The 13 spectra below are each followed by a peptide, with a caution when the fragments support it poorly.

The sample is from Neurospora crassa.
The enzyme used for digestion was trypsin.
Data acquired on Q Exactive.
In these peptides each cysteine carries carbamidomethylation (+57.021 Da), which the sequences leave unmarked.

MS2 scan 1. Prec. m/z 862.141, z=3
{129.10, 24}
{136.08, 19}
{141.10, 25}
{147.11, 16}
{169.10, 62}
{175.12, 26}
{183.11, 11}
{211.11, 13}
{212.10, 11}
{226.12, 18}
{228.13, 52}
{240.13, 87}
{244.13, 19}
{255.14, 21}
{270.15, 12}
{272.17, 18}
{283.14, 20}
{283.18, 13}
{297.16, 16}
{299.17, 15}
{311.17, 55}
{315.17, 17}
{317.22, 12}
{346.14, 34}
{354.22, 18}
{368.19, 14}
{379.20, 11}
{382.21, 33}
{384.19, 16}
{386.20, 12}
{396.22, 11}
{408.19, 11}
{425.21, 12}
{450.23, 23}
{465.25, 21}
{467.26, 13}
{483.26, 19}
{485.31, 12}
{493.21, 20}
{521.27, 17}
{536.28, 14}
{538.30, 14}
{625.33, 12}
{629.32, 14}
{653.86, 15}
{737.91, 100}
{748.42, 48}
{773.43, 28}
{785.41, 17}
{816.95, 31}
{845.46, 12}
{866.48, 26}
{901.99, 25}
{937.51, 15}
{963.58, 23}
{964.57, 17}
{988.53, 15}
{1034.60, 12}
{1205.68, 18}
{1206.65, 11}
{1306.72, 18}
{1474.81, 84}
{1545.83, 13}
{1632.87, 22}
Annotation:
147.11  y1
317.22  y3
485.31  y5
963.58  y9
1034.60  y10
1205.68  y12
1306.72  y13
653.86  y13++
1474.81  y15
737.91  y15++
1545.83  y16
773.43  y16++
1632.87  y17
816.95  y17++
866.48  y18++
901.99  y19++
228.13  b2
396.22  b4
467.26  b5
538.30  b6
1206.65  b14
937.51  b21++
129.10  y1-H2O
211.11  b2-NH3
379.20  b4-NH3
450.23  b5-NH3
521.27  b6-NH3
141.10  int. PA-CO
169.10  int. PA
212.10  int. NP
226.12  int. PQ
240.13  int. PAA
244.13  int. AAT
270.15  int. PAT
283.14  int. NPA
297.16  int. QPA
311.17  int. PAAA
315.17  int. AAAT
382.21  int. PAAAA
483.26  int. PAAAAT
Peptide candidates:
* LNPAAAATAAVSAPATGNAPRPQPAGLK via the M+1 peak [99%]
Bond coverage: 18 of 27 | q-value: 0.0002 | Protein match: Uncharacterized protein (NCU02236, Q7S443) | Protein's organism: Neurospora crassa

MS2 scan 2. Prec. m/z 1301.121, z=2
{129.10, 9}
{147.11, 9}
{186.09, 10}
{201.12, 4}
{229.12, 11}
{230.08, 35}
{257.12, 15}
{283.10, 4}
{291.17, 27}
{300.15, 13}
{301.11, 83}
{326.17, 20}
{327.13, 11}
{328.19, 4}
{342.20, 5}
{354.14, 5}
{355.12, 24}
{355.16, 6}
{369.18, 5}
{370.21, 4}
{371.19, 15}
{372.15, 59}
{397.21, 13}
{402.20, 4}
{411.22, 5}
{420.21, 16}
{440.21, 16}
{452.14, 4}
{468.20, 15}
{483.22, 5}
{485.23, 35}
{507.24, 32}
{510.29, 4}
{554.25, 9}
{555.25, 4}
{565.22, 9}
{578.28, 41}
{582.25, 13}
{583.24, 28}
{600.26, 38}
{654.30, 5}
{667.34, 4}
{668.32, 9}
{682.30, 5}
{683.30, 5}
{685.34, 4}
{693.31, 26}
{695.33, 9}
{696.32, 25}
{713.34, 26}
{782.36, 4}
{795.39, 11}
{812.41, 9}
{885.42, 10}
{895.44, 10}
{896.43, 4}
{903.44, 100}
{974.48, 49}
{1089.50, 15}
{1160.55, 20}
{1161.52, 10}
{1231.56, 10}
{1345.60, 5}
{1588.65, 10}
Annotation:
147.11  y1
291.17  y3
420.21  y4
507.24  y5
578.28  y6
693.31  y7
903.44  y9
974.48  y10
1089.50  y11
1160.55  y12
1345.60  y14
230.08  b2
301.11  b3
372.15  b4
485.23  b5
600.26  b6
713.34  b7
812.41  b8
129.10  y1-H2O
402.20  y4-H2O
885.42  y9-H2O
283.10  b3-H2O
354.14  b4-H2O
355.12  b4-NH3
468.20  b5-NH3
582.25  b6-H2O
583.24  b6-NH3
695.33  b7-H2O
696.32  b7-NH3
795.39  b8-NH3
895.44  b9-H2O
896.43  b9-NH3
186.09  int. NA
201.12  int. VT
229.12  int. LD
257.12  int. NAA
300.15  int. ALD
326.17  int. PLD
328.19  int. DLV
342.20  int. LDL
355.16  int. ADAP
370.21  int. NAAL
371.19  int. AALD
397.21  int. DAPL
Peptide candidates:
* DNAALDLVTVNENAADAPLDASEGSK via the M+1 peak [90%]
* DNAALDLVTVN[Deamidated]ENAADAPLDASEGSK [5%]
A deamidated peptide is hard to tell from a heavier isotope of the unmodified one.
Bond coverage: 18 of 25 | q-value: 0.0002 | Protein match: Eukaryotic translation initiation factor 3 subunit D (NCU07380, Q7S2I2) | Protein's organism: Neurospora crassa

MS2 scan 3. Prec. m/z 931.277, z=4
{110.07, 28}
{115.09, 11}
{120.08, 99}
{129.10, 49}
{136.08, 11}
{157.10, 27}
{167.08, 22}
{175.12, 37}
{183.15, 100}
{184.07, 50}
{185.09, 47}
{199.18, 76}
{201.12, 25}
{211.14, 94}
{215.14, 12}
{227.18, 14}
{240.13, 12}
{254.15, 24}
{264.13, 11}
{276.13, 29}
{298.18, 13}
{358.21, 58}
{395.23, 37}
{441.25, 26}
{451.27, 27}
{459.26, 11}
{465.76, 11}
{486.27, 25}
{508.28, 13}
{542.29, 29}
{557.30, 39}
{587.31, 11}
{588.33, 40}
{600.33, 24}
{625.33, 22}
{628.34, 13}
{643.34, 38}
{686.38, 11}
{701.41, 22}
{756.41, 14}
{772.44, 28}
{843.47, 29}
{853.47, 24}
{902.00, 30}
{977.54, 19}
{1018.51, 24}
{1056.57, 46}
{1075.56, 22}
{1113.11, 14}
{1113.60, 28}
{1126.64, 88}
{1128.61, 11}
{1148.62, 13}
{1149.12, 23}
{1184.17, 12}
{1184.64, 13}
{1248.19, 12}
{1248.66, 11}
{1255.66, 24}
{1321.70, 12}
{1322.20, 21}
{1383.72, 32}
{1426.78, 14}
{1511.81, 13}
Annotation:
175.12  y1
451.27  y3
588.33  y4
701.41  y5
772.44  y6
843.47  y7
465.76  y8++
1126.64  y10
1255.66  y11
628.34  y11++
1383.72  y12
1511.81  y13
756.41  y13++
977.54  y17++
1056.57  y19++
1113.11  y20++
1148.62  y21++
1184.17  y22++
1248.19  y23++
1321.70  y24++
1426.78  y26++
227.18  b2
199.18  a2
157.10  int. PS-CO
167.08  int. PS-H2O
183.15  int. IP-CO
185.09  int. PS
201.12  int. IS
211.14  int. IP
276.13  int. FQ
298.18  int. IPS
358.21  int. PLF
395.23  int. IPSP
459.26  int. PLFT
486.27  int. PIFQ
542.29  int. PSPLF
557.30  int. PIFQA
643.34  int. PSPLFT
110.07  imm H
120.08  imm F
136.08  imm Y
1113.60  y20++ iso1
1149.12  y21++ iso1
1322.20  y24++ iso1
Peptide candidates:
* LIPSPLFTPIFQAAISALSLEKQEPVSAALHYIR via the M+1 peak [95%]
Bond coverage: 20 of 33 | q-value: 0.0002 | Protein match: Karyopherin (NCU06355, Q7S9V1) | Protein's organism: Neurospora crassa

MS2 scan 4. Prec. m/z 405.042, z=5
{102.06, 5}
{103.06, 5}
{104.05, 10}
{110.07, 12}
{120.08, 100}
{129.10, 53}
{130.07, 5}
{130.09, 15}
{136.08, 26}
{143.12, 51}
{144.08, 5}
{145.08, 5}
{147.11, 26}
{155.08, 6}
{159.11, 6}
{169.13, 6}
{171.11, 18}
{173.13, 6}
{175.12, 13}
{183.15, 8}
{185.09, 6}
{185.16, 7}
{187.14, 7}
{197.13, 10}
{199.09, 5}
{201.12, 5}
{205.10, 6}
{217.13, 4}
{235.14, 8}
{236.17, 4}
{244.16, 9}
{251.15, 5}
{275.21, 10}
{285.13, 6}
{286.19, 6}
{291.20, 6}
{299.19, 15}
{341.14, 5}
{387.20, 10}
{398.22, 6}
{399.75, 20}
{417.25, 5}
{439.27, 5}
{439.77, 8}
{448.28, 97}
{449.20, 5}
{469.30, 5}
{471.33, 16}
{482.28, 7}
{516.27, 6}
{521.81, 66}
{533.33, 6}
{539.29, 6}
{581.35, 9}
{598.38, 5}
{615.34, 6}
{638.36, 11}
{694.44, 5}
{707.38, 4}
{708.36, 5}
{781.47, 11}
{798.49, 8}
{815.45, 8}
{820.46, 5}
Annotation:
147.11  y1
275.21  y2
471.33  y4
236.17  y4++
638.36  b6
129.10  y1-H2O
130.09  y1-NH3
417.25  b8-NH3++
185.16  a2
102.06  imm E
104.05  imm M
Peptide candidates:
* VLRPGDVLKVPGEGMPVKK via the M+2 peak [60%]
* anything else [40%]

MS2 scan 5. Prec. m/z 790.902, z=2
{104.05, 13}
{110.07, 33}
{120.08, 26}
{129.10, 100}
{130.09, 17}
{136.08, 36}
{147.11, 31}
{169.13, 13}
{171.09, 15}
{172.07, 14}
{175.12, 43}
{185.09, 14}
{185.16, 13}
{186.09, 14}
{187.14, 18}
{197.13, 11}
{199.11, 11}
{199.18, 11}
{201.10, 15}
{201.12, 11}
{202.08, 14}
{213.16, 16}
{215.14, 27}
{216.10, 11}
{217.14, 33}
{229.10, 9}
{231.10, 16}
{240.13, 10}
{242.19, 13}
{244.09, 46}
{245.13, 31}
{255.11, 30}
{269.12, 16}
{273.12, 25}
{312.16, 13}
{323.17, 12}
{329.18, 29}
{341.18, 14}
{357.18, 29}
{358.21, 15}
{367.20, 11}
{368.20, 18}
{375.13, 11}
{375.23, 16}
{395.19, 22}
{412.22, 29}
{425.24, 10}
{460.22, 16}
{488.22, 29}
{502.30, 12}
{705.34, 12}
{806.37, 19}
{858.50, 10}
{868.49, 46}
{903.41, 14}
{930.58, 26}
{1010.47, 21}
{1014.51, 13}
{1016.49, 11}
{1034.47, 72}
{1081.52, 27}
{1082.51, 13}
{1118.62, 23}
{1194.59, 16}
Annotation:
147.11  y1
1010.47  y9
1081.52  y10
1194.59  y11
172.07  b2
273.12  b3
129.10  y1-H2O
130.09  y1-NH3
242.19  y2-H2O
255.11  b3-H2O
368.20  b4-H2O
Peptide candidates:
* GNTLLASCSSDLTIK via the M+1 peak [90%]
Bond coverage: 6 of 14 | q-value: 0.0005 | Protein match: Nuclear distribution protein nudF-2 (nmp-1, Q7RY30) | Protein's organism: Neurospora crassa

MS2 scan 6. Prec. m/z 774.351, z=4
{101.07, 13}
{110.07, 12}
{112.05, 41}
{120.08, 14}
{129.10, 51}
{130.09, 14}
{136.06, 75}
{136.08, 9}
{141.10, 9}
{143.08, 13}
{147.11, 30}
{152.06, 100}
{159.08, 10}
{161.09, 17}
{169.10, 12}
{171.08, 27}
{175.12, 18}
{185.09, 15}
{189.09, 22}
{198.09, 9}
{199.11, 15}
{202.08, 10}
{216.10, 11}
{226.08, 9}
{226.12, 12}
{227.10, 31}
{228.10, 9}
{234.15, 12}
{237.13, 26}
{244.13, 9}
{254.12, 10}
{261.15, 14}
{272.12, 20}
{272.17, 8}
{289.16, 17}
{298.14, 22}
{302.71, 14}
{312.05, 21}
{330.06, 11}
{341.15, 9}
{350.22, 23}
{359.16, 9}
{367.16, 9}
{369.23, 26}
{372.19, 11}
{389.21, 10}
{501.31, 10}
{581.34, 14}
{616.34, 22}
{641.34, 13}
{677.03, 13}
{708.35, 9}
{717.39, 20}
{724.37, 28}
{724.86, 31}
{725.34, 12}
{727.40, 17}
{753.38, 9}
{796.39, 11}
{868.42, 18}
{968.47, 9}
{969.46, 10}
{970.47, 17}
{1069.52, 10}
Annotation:
147.11  y1
261.15  y2
389.21  y3
616.34  y6
717.39  y7
237.13  b2
350.22  b3
129.10  y1-H2O
130.09  y1-NH3
244.13  y2-NH3
372.19  y3-NH3
101.07  imm Q
110.07  imm H
Peptide candidates:
* VHLVGDSNSNSGSAS[Phospho]PAPEASSSSATGGIQNK via the M+1 peak [15%]
* VHLVGDSNSNSGSASPAPEAS[Phospho]SSSATGGIQNK via the M+1 peak [10%]
* VHLVGDSNSNSGSASPAPEASS[Phospho]SSATGGIQNK via the M+1 peak [5%]
* VHLVGDSNSNSGSASPAPEASSS[Phospho]SATGGIQNK via the M+1 peak [5%]
* anything else [65%]
Localization is not certain.

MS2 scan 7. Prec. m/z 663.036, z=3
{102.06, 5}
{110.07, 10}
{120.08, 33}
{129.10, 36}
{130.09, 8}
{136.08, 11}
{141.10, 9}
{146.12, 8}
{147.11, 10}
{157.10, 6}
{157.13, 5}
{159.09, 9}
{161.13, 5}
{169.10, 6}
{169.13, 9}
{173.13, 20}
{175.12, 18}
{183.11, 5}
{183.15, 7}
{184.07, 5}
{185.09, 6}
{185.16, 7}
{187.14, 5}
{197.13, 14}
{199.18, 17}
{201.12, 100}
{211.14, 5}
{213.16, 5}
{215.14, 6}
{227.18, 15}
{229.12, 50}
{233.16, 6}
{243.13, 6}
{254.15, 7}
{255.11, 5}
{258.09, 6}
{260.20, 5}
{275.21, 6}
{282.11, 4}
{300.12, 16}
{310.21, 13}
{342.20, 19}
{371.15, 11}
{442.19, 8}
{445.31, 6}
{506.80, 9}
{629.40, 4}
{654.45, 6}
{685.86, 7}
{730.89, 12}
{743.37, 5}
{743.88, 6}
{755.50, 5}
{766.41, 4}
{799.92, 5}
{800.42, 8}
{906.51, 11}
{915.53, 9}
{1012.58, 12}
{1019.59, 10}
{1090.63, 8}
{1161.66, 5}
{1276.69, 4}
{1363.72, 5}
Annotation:
147.11  y1
275.21  y2
445.31  y4
906.51  y8
1019.59  y9
1090.63  y10
1161.66  y11
1276.69  y12
1363.72  y13
730.89  y14++
766.41  y15++
229.12  b2
342.20  b3
129.10  y1-H2O
130.09  y1-NH3
201.12  a2
141.10  int. AP-CO
157.10  int. PS-CO
169.10  int. AP
185.09  int. PS
199.18  int. IL-CO
227.18  int. IL
282.11  int. PSD-H2O
300.12  int. PSD
371.15  int. APSD
442.19  int. PSDAA
102.06  imm E
120.08  imm F
Peptide candidates:
* DILLAPSDAALNEFAGLKK via the M+1 peak [99%]
Bond coverage: 13 of 18 | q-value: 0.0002 | Protein match: Ribosome biogenesis protein Kri1 (NCU06409, Q7RWE9) | Protein's organism: Neurospora crassa

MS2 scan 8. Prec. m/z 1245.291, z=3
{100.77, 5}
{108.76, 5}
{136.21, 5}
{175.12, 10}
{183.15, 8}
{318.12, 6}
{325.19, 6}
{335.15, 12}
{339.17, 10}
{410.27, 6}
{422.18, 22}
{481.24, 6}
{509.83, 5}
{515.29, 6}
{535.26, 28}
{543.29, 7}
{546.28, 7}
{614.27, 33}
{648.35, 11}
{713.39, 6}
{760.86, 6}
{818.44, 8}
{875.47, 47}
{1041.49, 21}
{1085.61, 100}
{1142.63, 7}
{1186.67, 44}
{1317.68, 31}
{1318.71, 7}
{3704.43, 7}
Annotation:
175.12  y1
335.15  y2
422.18  y3
535.26  y4
648.35  y5
818.44  y7
875.47  y8
1085.61  y10
1186.67  y11
1317.68  y12
543.29  b6
713.39  b8
318.12  y2-NH3
515.29  a6
325.19  int. PIGG
Peptide candidates:
* GLAGPFAVMAQNFAPGTTAADIENAMTPIGGLILSCR via the M+1 peak [75%]
* GLAGPFAVMAQN[Deamidated]FAPGTTAADIENAMTPIGGLILSCR [5%]
* GLAGPFAVMAQNFAPGTTAADIEN[Deamidated]AMTPIGGLILSCR [5%]
* anything else [15%]
A deamidated peptide is hard to tell from a heavier isotope of the unmodified one.
Protein match: RRM domain-containing protein (NCU07878, Q7SB15) | Protein's organism: Neurospora crassa

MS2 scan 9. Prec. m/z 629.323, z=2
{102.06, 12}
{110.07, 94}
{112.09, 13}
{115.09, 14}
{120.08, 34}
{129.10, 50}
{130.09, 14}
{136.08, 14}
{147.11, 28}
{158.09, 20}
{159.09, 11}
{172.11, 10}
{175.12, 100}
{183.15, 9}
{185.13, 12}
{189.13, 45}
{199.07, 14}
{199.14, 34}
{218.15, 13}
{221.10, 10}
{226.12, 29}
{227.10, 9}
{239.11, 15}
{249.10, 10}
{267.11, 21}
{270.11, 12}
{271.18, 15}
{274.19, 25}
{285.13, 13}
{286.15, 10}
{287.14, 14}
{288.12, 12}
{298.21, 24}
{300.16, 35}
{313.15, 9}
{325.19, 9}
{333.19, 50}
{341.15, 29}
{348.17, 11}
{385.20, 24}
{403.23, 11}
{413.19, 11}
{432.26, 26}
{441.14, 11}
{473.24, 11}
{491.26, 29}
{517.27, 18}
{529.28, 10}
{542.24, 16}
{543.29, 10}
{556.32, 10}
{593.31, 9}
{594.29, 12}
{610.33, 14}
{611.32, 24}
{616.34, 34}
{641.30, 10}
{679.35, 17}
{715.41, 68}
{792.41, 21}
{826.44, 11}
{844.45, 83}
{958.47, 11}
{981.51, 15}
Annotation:
175.12  y1
517.27  y4
616.34  y5
715.41  y6
844.45  y7
981.51  y8
491.26  y8++
593.31  y10++
413.19  b4
542.24  b5
641.30  b6
158.09  y1-NH3
287.14  y2-NH3
826.44  y7-H2O
385.20  a4
199.14  int. VV
239.11  int. HE-CO
249.10  int. HE-H2O
267.11  int. HE
285.13  int. FH
298.21  int. VVV
102.06  imm E
110.07  imm H
112.09  imm R-NH3
120.08  imm F
Peptide candidates:
* AGFHEVVVNER via the M+1 peak [99%]
Bond coverage: 7 of 10 | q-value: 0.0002 | Protein match: Isopenicillin N synthase-like Fe(2+) 2OG dioxygenase domain-containing protein (NCU07539, Q7S309) | Protein's organism: Neurospora crassa

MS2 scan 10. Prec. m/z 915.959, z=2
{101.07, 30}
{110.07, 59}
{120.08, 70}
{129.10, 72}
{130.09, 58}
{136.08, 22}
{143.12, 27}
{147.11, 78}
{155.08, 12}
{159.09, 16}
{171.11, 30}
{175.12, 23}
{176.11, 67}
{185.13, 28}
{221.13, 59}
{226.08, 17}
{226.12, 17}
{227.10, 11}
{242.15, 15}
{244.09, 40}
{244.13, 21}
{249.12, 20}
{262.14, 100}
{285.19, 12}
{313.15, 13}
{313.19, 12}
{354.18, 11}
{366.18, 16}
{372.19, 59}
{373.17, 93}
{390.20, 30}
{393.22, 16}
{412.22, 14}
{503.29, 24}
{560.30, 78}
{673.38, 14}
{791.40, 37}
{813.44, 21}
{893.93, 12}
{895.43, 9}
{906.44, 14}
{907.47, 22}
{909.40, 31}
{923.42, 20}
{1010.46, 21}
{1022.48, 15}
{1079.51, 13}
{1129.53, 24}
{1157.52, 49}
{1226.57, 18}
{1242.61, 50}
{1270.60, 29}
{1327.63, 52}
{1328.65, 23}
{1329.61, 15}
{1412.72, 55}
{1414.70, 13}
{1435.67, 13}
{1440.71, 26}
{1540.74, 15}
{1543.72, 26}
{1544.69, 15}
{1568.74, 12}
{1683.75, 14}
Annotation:
147.11  y1
262.14  y2
390.20  y3
503.29  y4
560.30  y5
673.38  y6
791.40  y13++
249.12  b2
923.42  b7
1010.46  b8
1157.52  b9
1270.60  b10
1327.63  b11
1440.71  b12
129.10  y1-H2O
130.09  y1-NH3
244.13  y2-H2O
372.19  y3-H2O
373.17  y3-NH3
221.13  a2
895.43  a7
1129.53  a9
1242.61  a10
1412.72  a12
906.44  parent-H2O++
143.12  int. IG-CO
171.11  int. IG
227.10  int. PE
242.15  int. LQ
244.09  int. QD
101.07  imm Q
120.08  imm F
136.08  imm Y
Peptide candidates:
* FTPERYESFIGLQDK via the M+1 peak [99%]
Bond coverage: 9 of 14 | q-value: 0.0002 | Protein match: phenylalanine--tRNA ligase (NCU08888, Q1K6A2) | Protein's organism: Neurospora crassa

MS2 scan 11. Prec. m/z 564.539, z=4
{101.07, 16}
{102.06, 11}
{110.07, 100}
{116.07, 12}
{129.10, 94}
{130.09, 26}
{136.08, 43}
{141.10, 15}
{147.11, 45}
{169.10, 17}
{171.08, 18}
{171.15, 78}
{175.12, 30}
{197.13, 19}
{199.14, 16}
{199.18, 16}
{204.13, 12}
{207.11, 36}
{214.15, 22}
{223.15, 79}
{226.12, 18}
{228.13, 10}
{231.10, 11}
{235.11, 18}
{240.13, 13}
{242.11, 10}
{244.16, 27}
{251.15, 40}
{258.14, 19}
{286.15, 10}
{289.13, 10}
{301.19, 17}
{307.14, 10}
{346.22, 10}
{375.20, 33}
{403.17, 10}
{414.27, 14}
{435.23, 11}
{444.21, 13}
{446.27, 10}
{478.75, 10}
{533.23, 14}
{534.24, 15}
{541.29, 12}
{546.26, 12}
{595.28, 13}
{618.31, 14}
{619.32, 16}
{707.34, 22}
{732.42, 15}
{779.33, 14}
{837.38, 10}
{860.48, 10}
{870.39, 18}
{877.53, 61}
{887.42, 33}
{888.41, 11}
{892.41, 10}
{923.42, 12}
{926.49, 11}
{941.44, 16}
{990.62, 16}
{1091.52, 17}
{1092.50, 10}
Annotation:
147.11  y1
375.20  y3
595.28  y5
923.42  y8
1091.52  y10
546.26  y10++
199.14  b2
129.10  y1-H2O
130.09  y1-NH3
171.15  a2
240.13  int. PAA
101.07  imm Q
102.06  imm E
110.07  imm H
136.08  imm Y
Peptide candidates:
* VVTEQHNINKPAAQEGYPMK via the M+1 peak [80%]
* anything else [20%]

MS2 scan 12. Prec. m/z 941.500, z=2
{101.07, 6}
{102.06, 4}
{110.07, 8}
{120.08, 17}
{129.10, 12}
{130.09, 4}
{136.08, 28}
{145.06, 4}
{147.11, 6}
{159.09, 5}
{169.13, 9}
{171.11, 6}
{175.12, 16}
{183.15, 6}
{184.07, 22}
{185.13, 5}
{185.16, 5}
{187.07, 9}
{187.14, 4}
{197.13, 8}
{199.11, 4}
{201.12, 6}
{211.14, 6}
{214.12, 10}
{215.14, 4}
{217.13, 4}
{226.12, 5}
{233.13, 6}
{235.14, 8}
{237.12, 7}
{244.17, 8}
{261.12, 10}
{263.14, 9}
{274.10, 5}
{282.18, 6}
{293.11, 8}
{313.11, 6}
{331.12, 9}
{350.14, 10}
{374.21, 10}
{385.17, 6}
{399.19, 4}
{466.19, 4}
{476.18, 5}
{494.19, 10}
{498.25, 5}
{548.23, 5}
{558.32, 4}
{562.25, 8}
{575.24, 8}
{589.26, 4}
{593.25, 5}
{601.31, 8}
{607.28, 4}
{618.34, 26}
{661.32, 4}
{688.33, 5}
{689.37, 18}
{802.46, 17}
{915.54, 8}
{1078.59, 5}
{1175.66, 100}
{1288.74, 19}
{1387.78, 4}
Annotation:
175.12  y1
618.34  y6
689.37  y7
802.46  y8
915.54  y9
1175.66  y11
1288.74  y12
145.06  b2
331.12  b4
494.19  b5
593.25  b6
601.31  y6-NH3
184.07  b3-H2O
313.11  b4-H2O
476.18  b5-H2O
575.24  b6-H2O
688.33  b7-H2O
466.19  a5
183.15  int. LP-CO
185.13  int. LA
187.07  int. GE
211.14  int. LP
226.12  int. APG
233.13  int. PY-CO
235.14  int. YV-CO
261.12  int. PY
263.14  int. YV
274.10  int. SGE
282.18  int. LAP
293.11  int. EY
350.14  int. GEY
374.21  int. LPY
102.06  imm E
120.08  imm F
136.08  imm Y
Peptide candidates:
* GSGEYVLPYLLAPGAFAR via the M+1 peak [99%]
Bond coverage: 10 of 17 | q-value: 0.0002 | Protein match: Alpha/beta hydrolase (NCU06332, Q7SA99) | Protein's organism: Neurospora crassa

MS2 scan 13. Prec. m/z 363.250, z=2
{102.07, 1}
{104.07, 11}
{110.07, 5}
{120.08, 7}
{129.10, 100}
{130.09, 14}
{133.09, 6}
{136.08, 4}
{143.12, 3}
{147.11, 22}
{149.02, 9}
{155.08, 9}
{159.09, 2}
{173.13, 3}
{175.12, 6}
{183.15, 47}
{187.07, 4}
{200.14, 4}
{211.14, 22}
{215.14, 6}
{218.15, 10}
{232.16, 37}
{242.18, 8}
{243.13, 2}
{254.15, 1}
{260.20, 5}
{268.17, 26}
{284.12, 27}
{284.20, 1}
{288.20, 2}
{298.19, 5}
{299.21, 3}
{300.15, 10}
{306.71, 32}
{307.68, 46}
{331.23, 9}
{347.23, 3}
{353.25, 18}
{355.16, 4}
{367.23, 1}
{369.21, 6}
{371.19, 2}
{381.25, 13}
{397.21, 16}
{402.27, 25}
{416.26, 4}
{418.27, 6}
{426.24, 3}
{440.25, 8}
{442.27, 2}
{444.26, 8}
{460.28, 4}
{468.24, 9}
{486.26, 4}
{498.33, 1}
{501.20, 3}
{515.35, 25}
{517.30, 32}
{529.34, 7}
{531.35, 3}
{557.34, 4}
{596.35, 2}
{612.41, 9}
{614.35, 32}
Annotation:
232.16  y2
402.27  y4
515.35  y5
612.41  y6
306.71  y6++
211.14  b2
381.25  b4
215.14  y2-NH3
498.33  y5-NH3
298.19  y6-NH3++
183.15  a2
353.25  a4
268.17  int. PLG
284.20  int. LGI
Peptide candidates:
* LPLGIK[Methyl]A [80%]
* anything else [20%]